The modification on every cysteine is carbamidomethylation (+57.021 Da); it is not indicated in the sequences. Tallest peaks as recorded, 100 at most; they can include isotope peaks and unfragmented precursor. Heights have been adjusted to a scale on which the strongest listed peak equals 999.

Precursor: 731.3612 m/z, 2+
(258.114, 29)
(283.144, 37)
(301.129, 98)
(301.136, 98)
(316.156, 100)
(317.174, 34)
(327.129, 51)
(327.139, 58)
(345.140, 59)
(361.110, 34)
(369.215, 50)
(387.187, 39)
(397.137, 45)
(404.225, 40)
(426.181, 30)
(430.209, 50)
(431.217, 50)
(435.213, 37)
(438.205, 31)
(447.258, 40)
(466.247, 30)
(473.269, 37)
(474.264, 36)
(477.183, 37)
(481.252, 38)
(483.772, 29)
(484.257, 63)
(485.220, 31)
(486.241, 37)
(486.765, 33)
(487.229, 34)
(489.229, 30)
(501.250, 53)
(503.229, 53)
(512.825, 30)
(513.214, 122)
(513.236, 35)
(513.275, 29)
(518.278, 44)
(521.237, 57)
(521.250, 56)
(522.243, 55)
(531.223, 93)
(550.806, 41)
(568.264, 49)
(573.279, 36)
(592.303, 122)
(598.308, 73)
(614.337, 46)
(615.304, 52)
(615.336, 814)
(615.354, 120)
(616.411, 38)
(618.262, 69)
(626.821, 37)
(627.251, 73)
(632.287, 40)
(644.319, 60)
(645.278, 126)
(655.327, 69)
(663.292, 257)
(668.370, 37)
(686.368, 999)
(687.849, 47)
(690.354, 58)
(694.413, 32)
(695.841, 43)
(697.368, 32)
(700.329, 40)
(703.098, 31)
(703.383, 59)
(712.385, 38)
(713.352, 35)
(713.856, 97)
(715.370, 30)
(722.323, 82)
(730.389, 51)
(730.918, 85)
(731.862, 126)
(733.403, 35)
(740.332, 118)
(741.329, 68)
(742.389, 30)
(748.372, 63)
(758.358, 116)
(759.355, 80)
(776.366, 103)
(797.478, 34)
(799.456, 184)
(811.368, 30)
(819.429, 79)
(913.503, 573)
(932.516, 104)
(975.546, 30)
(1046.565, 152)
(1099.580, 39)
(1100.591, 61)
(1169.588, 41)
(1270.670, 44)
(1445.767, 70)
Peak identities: 258.114 b3-H2O; 283.144 internal PAN; 345.140 b4-H2O; 430.209 y3-NH3; 501.250 y4-NH3; 518.278 y4; 531.223 b5-H2O; 598.308 y5-NH3; 615.336 y5; 645.278 b6-H2O; 663.292 b6; 686.368 y6; 687.849 y12^2+; 748.372 a7; 758.358 b7-H2O; 759.355 b7-H2O isotope; 776.366 b7; 799.456 y7; 913.503 y8; 1099.580 y9; 1169.588 y10-NH3
Sequence: SSTSWNIAPANWK
ID confidence: confident, 99%
Modifications: none | Formula: C66H96N18O20 | Precursor error: +2.1 ppm | Explained intensity: 47% | Observed mass: 1460.708 Da | Residues whose order the peaks leave open: S2-S4, A10-K13

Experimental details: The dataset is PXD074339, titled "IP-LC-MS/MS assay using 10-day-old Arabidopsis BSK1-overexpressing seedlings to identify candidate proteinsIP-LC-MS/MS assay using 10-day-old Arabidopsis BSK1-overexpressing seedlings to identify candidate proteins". Sample organism: Arabidopsis thaliana. The study seeks proteins that interact with the kinase BSK1 in Arabidopsis. Conditions of this sample: material: seedlings; time: 10 days; extract: anti-GFP immunoprecipitation. The peptides result from digestion with trypsin. Note that the data were acquired on timsTOF Pro with CID fragmentation.